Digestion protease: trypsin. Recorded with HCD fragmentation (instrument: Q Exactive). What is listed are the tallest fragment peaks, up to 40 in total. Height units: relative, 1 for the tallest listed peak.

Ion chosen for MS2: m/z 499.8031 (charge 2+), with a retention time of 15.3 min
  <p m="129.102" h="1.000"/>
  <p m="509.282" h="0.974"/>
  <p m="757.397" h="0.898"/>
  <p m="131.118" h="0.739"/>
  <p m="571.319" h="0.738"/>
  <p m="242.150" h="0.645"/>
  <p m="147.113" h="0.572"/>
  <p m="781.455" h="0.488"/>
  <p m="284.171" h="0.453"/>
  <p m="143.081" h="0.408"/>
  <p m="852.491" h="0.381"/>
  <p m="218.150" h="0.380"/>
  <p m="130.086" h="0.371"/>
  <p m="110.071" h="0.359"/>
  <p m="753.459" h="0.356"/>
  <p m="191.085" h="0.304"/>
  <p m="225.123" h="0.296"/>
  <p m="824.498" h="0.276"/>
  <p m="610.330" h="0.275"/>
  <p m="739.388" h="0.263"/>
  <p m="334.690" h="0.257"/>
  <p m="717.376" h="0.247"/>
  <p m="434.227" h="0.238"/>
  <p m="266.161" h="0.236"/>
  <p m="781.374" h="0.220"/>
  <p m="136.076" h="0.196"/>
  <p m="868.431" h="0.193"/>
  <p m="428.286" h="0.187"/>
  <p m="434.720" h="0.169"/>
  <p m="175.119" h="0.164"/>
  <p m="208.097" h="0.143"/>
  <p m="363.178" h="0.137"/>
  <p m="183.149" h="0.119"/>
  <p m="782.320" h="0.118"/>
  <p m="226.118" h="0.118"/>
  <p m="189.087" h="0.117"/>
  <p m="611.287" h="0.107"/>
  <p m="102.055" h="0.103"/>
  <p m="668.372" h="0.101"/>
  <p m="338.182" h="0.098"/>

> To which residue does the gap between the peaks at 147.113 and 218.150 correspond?
Gap: 71.037 | Match: alanine (A) | Residue mass: 71.037

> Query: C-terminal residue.
The residue is lysine (K).

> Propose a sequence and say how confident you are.
ARTLEPLAK [secure]

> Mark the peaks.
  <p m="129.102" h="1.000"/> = y1-H2O
  <p m="509.282" h="0.974"/> = ?
  <p m="757.397" h="0.898"/> = ?
  <p m="131.118" h="0.739"/> = ?
  <p m="571.319" h="0.738"/> = b5
  <p m="242.150" h="0.645"/> = ?
  <p m="147.113" h="0.572"/> = y1
  <p m="781.455" h="0.488"/> = b7
  <p m="284.171" h="0.453"/> = ?
  <p m="143.081" h="0.408"/> = ?
  <p m="852.491" h="0.381"/> = b8
  <p m="218.150" h="0.380"/> = y2
  <p m="130.086" h="0.371"/> = y1-NH3
  <p m="110.071" h="0.359"/> = ?
  <p m="753.459" h="0.356"/> = a7
  <p m="191.085" h="0.304"/> = ?
  <p m="225.123" h="0.296"/> = ?
  <p m="824.498" h="0.276"/> = a8
  <p m="610.330" h="0.275"/> = ?
  <p m="739.388" h="0.263"/> = ?
  <p m="334.690" h="0.257"/> = b6^2+
  <p m="717.376" h="0.247"/> = ?
  <p m="434.227" h="0.238"/> = ?
  <p m="266.161" h="0.236"/> = ?
  <p m="781.374" h="0.220"/> = ?
  <p m="136.076" h="0.196"/> = ?
  <p m="868.431" h="0.193"/> = ?
  <p m="428.286" h="0.187"/> = y4
  <p m="434.720" h="0.169"/> = ?
  <p m="175.119" h="0.164"/> = ?
  <p m="208.097" h="0.143"/> = ?
  <p m="363.178" h="0.137"/> = ?
  <p m="183.149" h="0.119"/> = ?
  <p m="782.320" h="0.118"/> = ?
  <p m="226.118" h="0.118"/> = ?
  <p m="189.087" h="0.117"/> = ?
  <p m="611.287" h="0.107"/> = ?
  <p m="102.055" h="0.103"/> = E immonium
  <p m="668.372" h="0.101"/> = b6
  <p m="338.182" h="0.098"/> = ?